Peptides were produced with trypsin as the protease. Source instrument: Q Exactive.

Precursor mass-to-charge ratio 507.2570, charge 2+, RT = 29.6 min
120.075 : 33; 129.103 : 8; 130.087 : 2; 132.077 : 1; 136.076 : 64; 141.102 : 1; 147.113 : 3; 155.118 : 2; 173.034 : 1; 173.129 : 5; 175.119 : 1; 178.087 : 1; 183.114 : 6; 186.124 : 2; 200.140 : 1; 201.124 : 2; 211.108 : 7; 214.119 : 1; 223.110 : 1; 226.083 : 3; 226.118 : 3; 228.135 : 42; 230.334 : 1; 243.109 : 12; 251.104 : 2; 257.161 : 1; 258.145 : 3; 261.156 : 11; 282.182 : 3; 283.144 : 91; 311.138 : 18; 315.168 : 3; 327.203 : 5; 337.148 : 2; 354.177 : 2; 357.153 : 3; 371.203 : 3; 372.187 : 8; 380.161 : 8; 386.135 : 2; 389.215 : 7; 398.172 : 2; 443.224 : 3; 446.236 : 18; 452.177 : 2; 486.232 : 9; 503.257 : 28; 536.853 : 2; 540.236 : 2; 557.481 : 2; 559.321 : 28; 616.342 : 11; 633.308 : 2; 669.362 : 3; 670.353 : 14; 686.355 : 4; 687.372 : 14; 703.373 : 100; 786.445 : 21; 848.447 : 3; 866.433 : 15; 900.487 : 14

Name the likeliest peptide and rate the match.
FYSINQNK
ID confidence: 99%

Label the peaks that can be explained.
129.103 [y(1)-H2O]; 130.087 [y(1)-NH3]; 136.076 [Y immonium]; 147.113 [y(1)]; 173.129 [SI-CO internal]; 183.114 [SI-H2O internal]; 200.140 [IN-CO internal]; 201.124 [SI internal]; 223.110 [YS-CO internal]; 228.135 [IN internal]; 243.109 [NQ internal]; 251.104 [YS internal]; 261.156 [y(2)]; 283.144 [a(2)]; 311.138 [b(2)]; 315.168 [SIN internal]; 357.153 [NQN internal]; 371.203 [y(3)-H2O]; 372.187 [y(3)-NH3]; 380.161 [b(3)-H2O]; 389.215 [y(3)]; 398.172 [b(3)]; 443.224 [SINQ internal]; 486.232 [y(4)-NH3]; 503.257 [y(4)]; 616.342 [y(5)]; 703.373 [y(6)]; 866.433 [y(7)]